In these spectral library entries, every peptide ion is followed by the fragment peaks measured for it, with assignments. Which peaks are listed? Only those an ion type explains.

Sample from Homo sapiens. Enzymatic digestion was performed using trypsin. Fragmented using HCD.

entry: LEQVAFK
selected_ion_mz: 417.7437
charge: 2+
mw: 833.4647
mz: [120.082, 129.103, 130.088, 147.114, 200.141, 215.141, 228.137, 240.099, 243.136, 258.111, 276.172, 294.184, 299.174, 365.221, 371.196, 464.290, 575.325, 592.350, 703.383, 721.393]
ab: [42, 42, 19, 32, 6, 100, 8, 6, 36, 7, 6, 35, 9, 46, 10, 32, 48, 73, 19, 77]
annotation: ["immonium F", "y1-H2O", "y1-NH3", "y1", "internal QV-CO", "a2", "internal QV", "internal EQ-H2O", "b2", "internal EQ", "y2-H2O", "y2", "internal QVA", "y3", "b3", "y4", "y5-NH3", "y5", "y6-H2O", "y6"]
Chance of being right: 99%